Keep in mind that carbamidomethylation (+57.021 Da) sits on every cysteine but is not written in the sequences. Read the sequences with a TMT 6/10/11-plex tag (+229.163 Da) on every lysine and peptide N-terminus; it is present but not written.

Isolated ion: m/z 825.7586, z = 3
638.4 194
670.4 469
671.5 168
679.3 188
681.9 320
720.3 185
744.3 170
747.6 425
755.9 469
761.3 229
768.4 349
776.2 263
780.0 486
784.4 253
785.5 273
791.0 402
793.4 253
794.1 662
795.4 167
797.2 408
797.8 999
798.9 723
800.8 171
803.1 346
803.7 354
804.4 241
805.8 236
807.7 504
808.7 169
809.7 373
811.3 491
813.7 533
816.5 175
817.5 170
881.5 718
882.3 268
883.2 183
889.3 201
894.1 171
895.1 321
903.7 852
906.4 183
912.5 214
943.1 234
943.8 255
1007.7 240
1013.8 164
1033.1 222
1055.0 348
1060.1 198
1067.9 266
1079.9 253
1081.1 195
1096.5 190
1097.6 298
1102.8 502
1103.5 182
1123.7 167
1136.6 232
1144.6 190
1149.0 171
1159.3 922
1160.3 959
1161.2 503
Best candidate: STSSSSDTMSTFKPMVAPR (confidence 90%)
Chemical formula: C99[13C]8H177N25[15N]2O35S2; Calculated monoisotopic mass: 2474.2551 Da; Explained intensity: 24%; Backbone bonds with an ion: 7 of 18; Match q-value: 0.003; From protein: SLIT-ROBO Rho GTPase-activating protein 1 (SRGAP1, Q7Z6B7); Observed mass: 2474.254 Da; Order not fixed by the main ion series: S1-S5, S6-D7, T11-K13, P14-A17, P18-R19
Peak assignments: 638.4 is y9++, 670.4 is y6+, 671.5 is y6+ iso1, 679.3 is b5+, 681.9 is y10++, 747.6 is y11++, 797.8 is y12++, 881.5 is b7+, 882.3 is b7+ iso1, 903.7 is b13++, 1102.8 is b17++

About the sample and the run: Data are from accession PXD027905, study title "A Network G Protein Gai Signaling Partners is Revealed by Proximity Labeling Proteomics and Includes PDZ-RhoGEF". Source species: Homo sapiens. Enzyme used for proteolysis: trypsin. Which instrument and fragmentation? Orbitrap Fusion and CID. Fragments were measured at unit resolution, so match them within 0.5 m/z.